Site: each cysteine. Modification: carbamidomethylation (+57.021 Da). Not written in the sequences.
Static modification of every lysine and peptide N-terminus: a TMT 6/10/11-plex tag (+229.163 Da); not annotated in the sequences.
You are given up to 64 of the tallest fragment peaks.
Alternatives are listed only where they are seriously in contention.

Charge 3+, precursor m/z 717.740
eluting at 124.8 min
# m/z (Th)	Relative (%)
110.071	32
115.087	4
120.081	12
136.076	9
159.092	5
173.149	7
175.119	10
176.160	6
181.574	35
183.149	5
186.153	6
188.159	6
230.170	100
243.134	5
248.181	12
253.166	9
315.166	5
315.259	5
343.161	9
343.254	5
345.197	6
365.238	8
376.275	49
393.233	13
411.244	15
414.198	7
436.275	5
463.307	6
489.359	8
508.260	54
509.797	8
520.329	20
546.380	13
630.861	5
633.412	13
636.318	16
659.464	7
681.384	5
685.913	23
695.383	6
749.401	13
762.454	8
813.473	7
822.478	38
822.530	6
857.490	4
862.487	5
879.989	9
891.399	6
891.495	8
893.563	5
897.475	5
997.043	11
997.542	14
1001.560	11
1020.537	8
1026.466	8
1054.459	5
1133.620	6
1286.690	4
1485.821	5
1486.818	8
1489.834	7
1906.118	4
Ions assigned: 230.170 = intact tag | 508.260 = b2 | 376.275 = y1 | 822.478 = y12^2 | 520.329 = y3 | 636.318 = b3 | 633.412 = y4 | 393.233 = b1 | 749.401 = b4 | 1001.560 = b6-NH3 | 879.989 = y13^2 | 136.076 = immonium Y | 1020.537 = y7 | 365.238 = a1 | 509.797 = b6^2 | 762.454 = y5 | 891.495 = y6 | 813.473 = y12-H2O^2 | 463.307 = y2 | 1133.620 = y8 | 695.383 = b9^2 | 862.487 = b5 | 630.861 = b8^2 | 243.134 = internal IE
Peptide candidates:
#1 YN(+0.98)QILRIEEELGSK, 99%
Modified residues: deamidation on N2; Calculated mass: 2150.1989 Da; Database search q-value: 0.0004; From protein: Alpha-enolase (Eno1, P17182); Organism: Mus musculus; Neutral mass: 2150.198 Da

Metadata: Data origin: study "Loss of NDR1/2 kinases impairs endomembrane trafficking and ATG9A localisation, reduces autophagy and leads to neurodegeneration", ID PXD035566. The sample analysed here came from Mus musculus. Conditions of this sample: strain: C57BL/6J background; material: hippocampus; time: postnatal day 20; extract: total proteome (phospho-enrichment flow-through), high-pH reversed-phase fraction; tmt mix: 5 control and 5 Ndr1/2 double knockout hippocampi; fraction: high-pH fraction 4. Protease used: trypsin. Spectra were acquired by HCD fragmentation; the instrument was Orbitrap Eclipse.